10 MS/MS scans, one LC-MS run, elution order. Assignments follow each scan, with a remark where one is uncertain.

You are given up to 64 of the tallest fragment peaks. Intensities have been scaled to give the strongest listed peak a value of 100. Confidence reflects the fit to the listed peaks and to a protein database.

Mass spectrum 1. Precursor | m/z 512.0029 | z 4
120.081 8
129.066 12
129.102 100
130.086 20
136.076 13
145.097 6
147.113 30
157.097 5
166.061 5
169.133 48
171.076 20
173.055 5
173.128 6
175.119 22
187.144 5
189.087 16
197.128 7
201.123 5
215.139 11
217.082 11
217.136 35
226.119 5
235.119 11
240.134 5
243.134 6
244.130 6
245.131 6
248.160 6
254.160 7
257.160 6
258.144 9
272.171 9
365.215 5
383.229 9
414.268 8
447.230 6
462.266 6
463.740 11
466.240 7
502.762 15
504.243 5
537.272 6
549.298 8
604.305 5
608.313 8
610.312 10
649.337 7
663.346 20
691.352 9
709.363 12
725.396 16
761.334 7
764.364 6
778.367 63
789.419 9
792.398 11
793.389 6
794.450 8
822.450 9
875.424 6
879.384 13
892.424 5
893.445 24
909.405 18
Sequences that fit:
- TDPRPDAATIKN[+0.9840]DMDKQK (90%)
Bond coverage: 6 of 17; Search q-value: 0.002; Protein: Tripeptidyl-peptidase 2 (Tpp2, Q64514); Protein positions: 1113-1130; Species: Mus musculus
Identified fragments: y1 (147.113), y5 (649.337), y6 (764.364), y7 (879.384), y8++ (504.243), y16+++ (610.312), b2 (217.082), y1-H2O (129.102), y1-NH3 (130.086), y2-H2O (257.160), y2-NH3 (258.144), a2 (189.087)

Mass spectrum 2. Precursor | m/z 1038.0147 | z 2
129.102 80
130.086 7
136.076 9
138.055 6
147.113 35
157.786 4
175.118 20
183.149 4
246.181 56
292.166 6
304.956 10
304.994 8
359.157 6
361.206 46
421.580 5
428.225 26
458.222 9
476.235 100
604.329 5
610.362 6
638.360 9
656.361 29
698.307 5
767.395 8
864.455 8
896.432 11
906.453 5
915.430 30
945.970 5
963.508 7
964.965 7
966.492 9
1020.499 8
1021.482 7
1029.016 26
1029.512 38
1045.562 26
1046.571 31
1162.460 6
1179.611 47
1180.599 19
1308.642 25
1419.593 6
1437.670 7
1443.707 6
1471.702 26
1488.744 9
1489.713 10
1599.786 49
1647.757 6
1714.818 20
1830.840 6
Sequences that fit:
- SPSRPLPEVTDEYKN[+0.9840]DVK (99%)
Bond coverage: 11 of 17; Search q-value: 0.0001; Protein: Lupus La protein homolog (Ssb, P32067); Protein positions: 92-109; Species: Mus musculus
Identified fragments: y1 (147.113), y2 (246.181), y3 (361.206), y4 (476.235), y5 (604.329), y6 (767.395), y7 (896.432), y12 (1437.670), y16++ (945.970), b4 (428.225), b6 (638.360), b8 (864.455), b12 (1308.642), b13 (1471.702), b14 (1599.786), b15 (1714.818), b16++ (915.430), b17++ (964.965), y1-H2O (129.102), y1-NH3 (130.086), y4-H2O (458.222), b10-H2O (1046.571), a6 (610.362), a13 (1443.707), precursor-H2O++ (1029.016), precursor-NH3++ (1029.512), int(YK) (292.166), int(KN[+0.9840]D) (359.157), Imm-Y (136.076)

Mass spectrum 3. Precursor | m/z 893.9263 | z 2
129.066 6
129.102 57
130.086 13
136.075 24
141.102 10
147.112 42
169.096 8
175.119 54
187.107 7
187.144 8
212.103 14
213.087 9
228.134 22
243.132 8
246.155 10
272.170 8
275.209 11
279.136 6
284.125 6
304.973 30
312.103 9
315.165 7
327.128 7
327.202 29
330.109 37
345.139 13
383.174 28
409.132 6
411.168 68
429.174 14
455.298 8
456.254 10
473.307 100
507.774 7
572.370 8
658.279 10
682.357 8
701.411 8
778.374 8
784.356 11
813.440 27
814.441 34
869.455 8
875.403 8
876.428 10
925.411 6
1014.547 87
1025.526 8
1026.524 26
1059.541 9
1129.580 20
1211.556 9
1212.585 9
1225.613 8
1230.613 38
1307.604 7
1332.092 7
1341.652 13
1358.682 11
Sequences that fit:
- C[+39.9949]VSVQTDPTDEVPTKK (70%)
- other (30%)
Identified fragments: y1 (147.112), y2 (275.209), y4 (473.307), y5 (572.370), y6 (701.411), y9 (1014.547), y9++ (507.774), y10 (1129.580), y11 (1230.613), y12 (1358.682), b3 (330.109), b4 (429.174), b6 (658.279), y1-H2O (129.102), y1-NH3 (130.086), y4-H2O (455.298), y12-NH3 (1341.652), b3-H2O (312.103), b4-H2O (411.168), int(VS-H2O) (169.096), int(VS) (187.107), int(DP) (213.087), int(VQ) (228.134), int(SVQ) (315.165), int(QTD-H2O) (327.128), int(PTK) (327.202), int(QTD) (345.139)

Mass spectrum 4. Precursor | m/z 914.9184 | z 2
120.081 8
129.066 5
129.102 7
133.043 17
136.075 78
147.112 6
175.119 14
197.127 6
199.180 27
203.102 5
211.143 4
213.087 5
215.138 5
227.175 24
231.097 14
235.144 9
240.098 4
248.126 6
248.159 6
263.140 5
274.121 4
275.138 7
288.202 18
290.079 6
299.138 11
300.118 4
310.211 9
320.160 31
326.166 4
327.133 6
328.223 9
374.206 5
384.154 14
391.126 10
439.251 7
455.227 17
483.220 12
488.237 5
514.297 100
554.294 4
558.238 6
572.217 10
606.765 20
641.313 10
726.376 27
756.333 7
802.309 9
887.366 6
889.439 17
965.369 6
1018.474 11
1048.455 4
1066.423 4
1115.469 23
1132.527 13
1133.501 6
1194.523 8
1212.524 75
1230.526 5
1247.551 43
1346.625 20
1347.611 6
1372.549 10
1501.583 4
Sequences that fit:
- VGYYVN[+0.9840]NEYPDPELR (80%)
- VGYYVNN[+0.9840]EYPDPELR (15%)
Protein: Histone chaperone ASF1B (Asf1b, Q9DAP7); Protein positions: 109-123; Species: Mus musculus
Identified fragments, taking the likeliest candidate: y1 (175.119), y2 (288.202), y4 (514.297), y6 (726.376), y7 (889.439), y8 (1018.474), y9 (1132.527), y10 (1247.551), y11 (1346.625), b3 (320.160), b4 (483.220), y10-NH3 (1230.526), a2 (129.102), a4 (455.227), int(PD) (213.087), int(YV-CO) (235.144), int(YV) (263.140), int(YY-CO) (299.138), int(YY) (327.133), int(GYY) (384.154), Imm-Y (136.075)

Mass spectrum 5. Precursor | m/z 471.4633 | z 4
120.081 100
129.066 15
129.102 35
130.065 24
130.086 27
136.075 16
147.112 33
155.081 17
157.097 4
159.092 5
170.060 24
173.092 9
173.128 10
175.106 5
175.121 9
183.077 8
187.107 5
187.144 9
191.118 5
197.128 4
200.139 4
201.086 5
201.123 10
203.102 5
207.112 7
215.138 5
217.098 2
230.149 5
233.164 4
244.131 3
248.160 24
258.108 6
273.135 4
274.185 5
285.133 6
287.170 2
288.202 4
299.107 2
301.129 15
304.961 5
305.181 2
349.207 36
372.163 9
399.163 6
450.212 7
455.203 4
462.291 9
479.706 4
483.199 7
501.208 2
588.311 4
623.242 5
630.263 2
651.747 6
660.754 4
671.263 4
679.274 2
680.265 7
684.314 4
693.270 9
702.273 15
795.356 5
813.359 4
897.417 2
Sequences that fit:
- EAFSLFDKDGDGTITTK and a calcium ion in place of two protons (+37.947 Da), position not fixed by the fragments (40%)
- other (60%)
Identified fragments: y1 (147.112), y2 (248.160), y3 (349.207), y3++ (175.106), y4 (462.291), b2 (201.086), b12++ (660.754), y1-H2O (129.102), y1-NH3 (130.086), y2-H2O (230.149), b2-H2O (183.077), b11-H2O++ (623.242), b12-H2O++ (651.747), b13-H2O++ (702.273), a2 (173.092), int(SL-CO) (173.128), int(TI-CO) (187.144), int(TI-H2O) (197.128), int(SL) (201.123), int(TT) (203.102), int(TI) (215.138), int(DK) (244.131), Imm-F (120.081)

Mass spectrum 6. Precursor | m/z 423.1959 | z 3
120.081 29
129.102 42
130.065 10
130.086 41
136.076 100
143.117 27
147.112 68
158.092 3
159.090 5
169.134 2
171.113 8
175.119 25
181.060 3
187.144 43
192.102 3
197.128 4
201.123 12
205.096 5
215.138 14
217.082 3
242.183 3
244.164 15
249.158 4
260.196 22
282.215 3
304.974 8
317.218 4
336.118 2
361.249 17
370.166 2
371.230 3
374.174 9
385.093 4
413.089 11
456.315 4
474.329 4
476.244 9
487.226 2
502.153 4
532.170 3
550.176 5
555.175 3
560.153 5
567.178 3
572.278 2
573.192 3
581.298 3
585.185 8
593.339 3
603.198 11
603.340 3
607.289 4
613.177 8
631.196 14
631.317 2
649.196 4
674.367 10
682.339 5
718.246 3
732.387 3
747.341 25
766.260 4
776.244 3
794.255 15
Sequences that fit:
- DEGSFAYLTIK + an aluminium ion in place of three protons (+23.958 Da) (site open) (90%)
Protein: Damage-control phosphatase ARMT1 (Armt1, A6H630); Protein positions: 12-22; Species: Mus musculus
Identified fragments: y1 (147.112), y2 (260.196), y4 (474.329), b4 (413.089), b5 (560.153), b6 (631.196), b7 (794.255), y1-H2O (129.102), y1-NH3 (130.086), y4-H2O (456.315), b6-H2O (613.177), b7-H2O (776.244), a4 (385.093), a6 (603.198), a7 (766.260), int(LT-CO) (187.144), int(LT-H2O) (197.128), int(LT) (215.138), Imm-F (120.081), Imm-Y (136.076)

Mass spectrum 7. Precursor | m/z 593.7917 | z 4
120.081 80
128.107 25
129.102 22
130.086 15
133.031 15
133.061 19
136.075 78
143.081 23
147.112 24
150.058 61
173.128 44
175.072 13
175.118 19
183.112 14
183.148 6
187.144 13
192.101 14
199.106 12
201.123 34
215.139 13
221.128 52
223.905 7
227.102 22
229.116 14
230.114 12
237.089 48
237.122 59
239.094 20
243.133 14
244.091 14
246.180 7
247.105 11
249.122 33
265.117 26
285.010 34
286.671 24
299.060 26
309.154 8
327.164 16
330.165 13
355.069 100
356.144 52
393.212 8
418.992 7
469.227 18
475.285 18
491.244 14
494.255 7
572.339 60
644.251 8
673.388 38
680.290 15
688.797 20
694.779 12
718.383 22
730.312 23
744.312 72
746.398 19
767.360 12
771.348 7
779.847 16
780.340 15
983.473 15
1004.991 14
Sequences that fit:
- VTYTEAEVEELGQVLTPTQVK with a calcium ion in place of two protons (+37.947 Da) (unlocalised) (40%)
- other (60%)
Identified fragments: y1 (147.112), y2 (246.180), y4 (475.285), y5 (572.339), y5++ (286.671), y6 (673.388), y18++ (1004.991), b2 (201.123), y1-H2O (129.102), y1-NH3 (130.086), b2-H2O (183.112), a2 (173.128), int(PTQ-H2O) (309.154), int(PTQ) (327.164), Imm-Y (136.075)

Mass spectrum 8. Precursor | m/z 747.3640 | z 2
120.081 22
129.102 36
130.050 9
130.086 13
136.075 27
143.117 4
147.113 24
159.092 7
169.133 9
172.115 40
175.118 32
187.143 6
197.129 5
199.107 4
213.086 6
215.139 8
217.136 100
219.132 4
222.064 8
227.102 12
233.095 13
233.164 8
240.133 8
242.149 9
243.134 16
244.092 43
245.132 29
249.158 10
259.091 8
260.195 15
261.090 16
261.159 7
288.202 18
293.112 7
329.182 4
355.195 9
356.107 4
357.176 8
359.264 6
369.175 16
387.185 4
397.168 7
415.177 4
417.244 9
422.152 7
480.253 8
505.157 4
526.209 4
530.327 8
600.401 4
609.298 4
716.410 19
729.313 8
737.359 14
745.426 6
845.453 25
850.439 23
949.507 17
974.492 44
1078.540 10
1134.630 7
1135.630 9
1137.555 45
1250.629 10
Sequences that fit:
- GGELYEEWLELR (99%)
Bond coverage: 9 of 11; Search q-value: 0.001; Protein: Zinc-regulated GTPase metalloprotein activator 1 (Zng1, Q8VEH6); Protein positions: 91-102; Species: Mus musculus; Termini: one end was not made by the enzyme
Identified fragments: y1 (175.118), y2 (288.202), y3 (417.244), y4 (530.327), y5 (716.410), y6 (845.453), y7 (974.492), y8 (1137.555), y9 (1250.629), b3 (244.092), b4 (357.176), a4 (329.182), int(YEE) (422.152), Imm-Y (136.075), Imm-W (159.092)

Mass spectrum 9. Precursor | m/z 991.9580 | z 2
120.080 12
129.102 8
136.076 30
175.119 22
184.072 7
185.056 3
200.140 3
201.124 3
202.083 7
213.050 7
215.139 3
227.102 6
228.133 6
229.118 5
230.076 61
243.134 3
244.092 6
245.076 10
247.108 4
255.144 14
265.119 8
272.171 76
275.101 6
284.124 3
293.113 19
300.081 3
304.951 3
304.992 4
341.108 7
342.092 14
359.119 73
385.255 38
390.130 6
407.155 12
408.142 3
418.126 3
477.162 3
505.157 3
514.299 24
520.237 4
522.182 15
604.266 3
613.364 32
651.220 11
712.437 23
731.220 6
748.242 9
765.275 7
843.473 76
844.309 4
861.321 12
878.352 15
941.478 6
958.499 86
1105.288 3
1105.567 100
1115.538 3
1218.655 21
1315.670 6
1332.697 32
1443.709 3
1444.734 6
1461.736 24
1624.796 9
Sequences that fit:
- NDEYENLFN[+0.9840]MVVEIPR (99%)
Bond coverage: 14 of 15; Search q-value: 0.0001; Protein: Inorganic pyrophosphatase 2, mitochondrial (Ppa2, Q91VM9); Protein positions: 80-95; Species: Mus musculus
Identified fragments: y1 (175.119), y2 (272.171), y3 (385.255), y4 (514.299), y5 (613.364), y6 (712.437), y7 (843.473), y8 (958.499), y9 (1105.567), y10 (1218.655), y11 (1332.697), y12 (1461.736), y13 (1624.796), b2 (230.076), b3 (359.119), b4 (522.182), b5 (651.220), b7 (878.352), y2-NH3 (255.144), y8-NH3 (941.478), y11-NH3 (1315.670), b2-NH3 (213.050), b3-H2O (341.108), b3-NH3 (342.092), b4-NH3 (505.157), b6-NH3 (748.242), b7-NH3 (861.321), a2 (202.083), int(NL-CO) (200.140), int(VE-CO) (201.124), int(EI-CO) (215.139), int(NL) (228.133), int(VE) (229.118), int(EI) (243.134), int(EN) (244.092), int(DE) (245.076), int(EY-CO) (265.119), int(EY-H2O) (275.101), int(EY) (293.113), int(DEY-H2O) (390.130), int(YEN) (407.155), int(DEY) (408.142), int(YENL) (520.237), Imm-F (120.080), Imm-Y (136.076)

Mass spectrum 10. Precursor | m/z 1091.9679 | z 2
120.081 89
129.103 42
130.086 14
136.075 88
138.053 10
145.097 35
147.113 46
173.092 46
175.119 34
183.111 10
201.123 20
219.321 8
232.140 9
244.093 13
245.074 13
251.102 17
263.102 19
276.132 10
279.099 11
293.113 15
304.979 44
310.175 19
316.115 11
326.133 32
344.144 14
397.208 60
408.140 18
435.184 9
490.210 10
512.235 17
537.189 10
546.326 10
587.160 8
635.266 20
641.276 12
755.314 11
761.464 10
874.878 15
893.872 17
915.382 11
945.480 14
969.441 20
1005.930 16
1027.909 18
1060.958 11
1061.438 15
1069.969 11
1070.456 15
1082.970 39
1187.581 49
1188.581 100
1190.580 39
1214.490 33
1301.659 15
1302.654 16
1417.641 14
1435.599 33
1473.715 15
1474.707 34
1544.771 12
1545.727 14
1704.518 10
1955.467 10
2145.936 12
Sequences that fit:
- TAFDEAIAELDTLNEDSYK and a calcium ion in place of two protons (+37.947 Da), position not fixed by the fragments (90%)
Protein: 14-3-3 protein theta (Ywhaq, P68254); Protein positions: 194-212; Species: Mus musculus
Identified fragments: y1 (147.113), y2 (310.175), y3 (397.208), y4 (512.235), y5 (641.276), y6 (755.314), y8 (969.441), y12 (1435.599), y15++ (874.878), y17++ (1005.930), b2 (173.092), b4 (435.184), b6 (635.266), b11 (1214.490), y1-H2O (129.103), y1-NH3 (130.086), a2 (145.097), precursor-H2O++ (1082.970), int(NE) (244.093), int(DE) (245.074), int(SY) (251.102), int(FD) (263.102), int(DEA) (316.115), Imm-F (120.081), Imm-Y (136.075)

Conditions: Organism(s): Mus musculus. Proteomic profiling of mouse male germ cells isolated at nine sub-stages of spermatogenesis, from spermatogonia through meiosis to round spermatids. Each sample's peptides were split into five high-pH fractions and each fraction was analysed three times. Enzyme: trypsin. The measurements used Q Exactive HF as the mass spectrometer and HCD for fragmentation.